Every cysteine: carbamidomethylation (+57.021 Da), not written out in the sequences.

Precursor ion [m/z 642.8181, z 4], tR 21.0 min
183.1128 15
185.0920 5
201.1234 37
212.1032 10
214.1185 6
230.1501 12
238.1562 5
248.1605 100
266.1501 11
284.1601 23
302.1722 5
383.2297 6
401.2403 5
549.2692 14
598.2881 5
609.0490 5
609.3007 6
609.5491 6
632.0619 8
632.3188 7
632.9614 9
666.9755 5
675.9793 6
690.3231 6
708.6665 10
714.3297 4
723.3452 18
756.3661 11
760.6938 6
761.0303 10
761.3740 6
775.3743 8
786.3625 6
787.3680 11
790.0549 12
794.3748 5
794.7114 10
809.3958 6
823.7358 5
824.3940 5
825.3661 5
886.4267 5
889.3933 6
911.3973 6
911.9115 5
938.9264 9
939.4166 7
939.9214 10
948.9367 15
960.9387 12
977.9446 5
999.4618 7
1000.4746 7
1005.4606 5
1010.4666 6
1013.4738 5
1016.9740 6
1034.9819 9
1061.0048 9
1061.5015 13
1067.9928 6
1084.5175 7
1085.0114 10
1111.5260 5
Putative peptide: VTTVVATPGQGPDRPQEVSYTDTK and a sodium ion in place of a proton (+21.982 Da), position not fixed by the fragments (0.40)
Observed mass: 2567.243 Da
Ion assignments:
183.1128 15 b2-H2O
185.0920 5 ?
201.1234 37 b2
212.1032 10 ?
214.1185 6 ?
230.1501 12 y2-H2O
238.1562 5 ?
248.1605 100 y2
266.1501 11 ?
284.1601 23 b3-H2O
302.1722 5 b3
383.2297 6 b4-H2O
401.2403 5 b4
549.2692 14 ?
598.2881 5 ?
609.0490 5 ?
609.3007 6 ?
609.5491 6 ?
632.0619 8 ?
632.3188 7 ?
632.9614 9 y17³⁺
666.9755 5 ?
675.9793 6 ?
690.3231 6 y19³⁺
708.6665 10 ?
714.3297 4 y6
723.3452 18 y20³⁺
756.3661 11 y21³⁺
760.6938 6 ?
761.0303 10 ?
761.3740 6 ?
775.3743 8 ?
786.3625 6 ?
787.3680 11 ?
790.0549 12 y22³⁺
794.3748 5 ?
794.7114 10 ?
809.3958 6 ?
823.7358 5 y23³⁺
824.3940 5 ?
825.3661 5 ?
886.4267 5 ?
889.3933 6 ?
911.3973 6 ?
911.9115 5 ?
938.9264 9 ?
939.4166 7 ?
939.9214 10 ?
948.9367 15 y17²⁺
960.9387 12 ?
977.9446 5 ?
999.4618 7 y18²⁺
1000.4746 7 ?
1005.4606 5 ?
1010.4666 6 ?
1013.4738 5 ?
1016.9740 6 ?
1034.9819 9 y19²⁺
1061.0048 9 ?
1061.5015 13 ?
1067.9928 6 ?
1084.5175 7 y20²⁺
1085.0114 10 y20²⁺ 13C
1111.5260 5 ?

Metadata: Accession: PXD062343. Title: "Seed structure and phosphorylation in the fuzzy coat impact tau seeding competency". The analysed material came from Homo sapiens. In vitro kinase reaction (2.5 h, 30 °C); SDS-PAGE band excised, reduced, alkylated, in-gel trypsin digest; nano C18 LC (30 min gradient) on Orbitrap Exploris 480, DDA with HCD; phosphosite search with Proteome Discoverer. Conditions of this sample: treatment: GSK3 beta + SAPK4 (MAPK13) + CK1 delta kinases. Proteins were subjected to digestion with trypsin. Instrument used: Orbitrap Exploris 480. Fragmentation used: HCD.